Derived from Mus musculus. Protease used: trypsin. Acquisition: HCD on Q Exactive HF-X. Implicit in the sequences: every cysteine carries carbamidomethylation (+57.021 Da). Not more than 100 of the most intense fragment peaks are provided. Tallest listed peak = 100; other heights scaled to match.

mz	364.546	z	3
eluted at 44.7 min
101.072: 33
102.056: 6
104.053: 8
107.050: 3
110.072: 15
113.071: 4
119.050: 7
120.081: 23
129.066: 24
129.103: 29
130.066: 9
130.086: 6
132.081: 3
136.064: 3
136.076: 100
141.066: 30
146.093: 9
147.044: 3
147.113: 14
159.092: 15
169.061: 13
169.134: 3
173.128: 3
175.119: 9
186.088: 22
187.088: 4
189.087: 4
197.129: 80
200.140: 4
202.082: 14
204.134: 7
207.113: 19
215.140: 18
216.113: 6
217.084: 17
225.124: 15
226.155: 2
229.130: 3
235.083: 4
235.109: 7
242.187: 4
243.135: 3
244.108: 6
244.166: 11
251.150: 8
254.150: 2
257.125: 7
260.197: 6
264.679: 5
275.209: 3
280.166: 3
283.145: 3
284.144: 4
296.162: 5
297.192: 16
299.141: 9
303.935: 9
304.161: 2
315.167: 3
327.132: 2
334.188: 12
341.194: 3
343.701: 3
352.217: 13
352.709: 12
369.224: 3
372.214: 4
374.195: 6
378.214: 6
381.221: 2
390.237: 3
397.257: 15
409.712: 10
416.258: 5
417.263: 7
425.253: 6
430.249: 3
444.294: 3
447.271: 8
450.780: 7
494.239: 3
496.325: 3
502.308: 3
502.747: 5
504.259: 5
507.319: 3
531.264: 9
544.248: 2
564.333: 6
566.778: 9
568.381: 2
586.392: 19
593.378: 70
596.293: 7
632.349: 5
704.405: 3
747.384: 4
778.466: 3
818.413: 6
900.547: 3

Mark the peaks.
- y(1), 147.113
- y(2), 260.197
- y(3), 397.257
- y(4), 496.325
- y(5), 593.378
- y(5)^2+, 297.192
- y(7), 778.466
- y(8)^2+, 425.253
- b(2), 243.135
- y(1)-H2O, 129.103
- y(1)-NH3, 130.086
- y(2)-H2O, 242.187
- y(6)-NH3, 704.405
- y(6)-NH3^2+, 352.709
- y(7)-NH3^2+, 381.221
- b(2)-H2O, 225.124
- b(3)-H2O, 296.162
- a(1), 102.056
- a(2), 215.140
- int(AGQ), 257.125
- int(PVH), 334.188
- int(PVHL), 447.271
- immonium Q, 101.072
- immonium H, 110.072

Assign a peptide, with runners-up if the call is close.
ELAGQPVHLK
Reliability: high, 99%
Not ruled out: none in contention

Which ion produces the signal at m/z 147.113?
That peak, m/z 147.113, is y(1): the last residue (K), charge 1+.

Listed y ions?
y1, y2, y3, y4, y5, y7 and y8.

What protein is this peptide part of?
Calpain-1 catalytic subunit (Capn1, O35350), residues 451 to 460.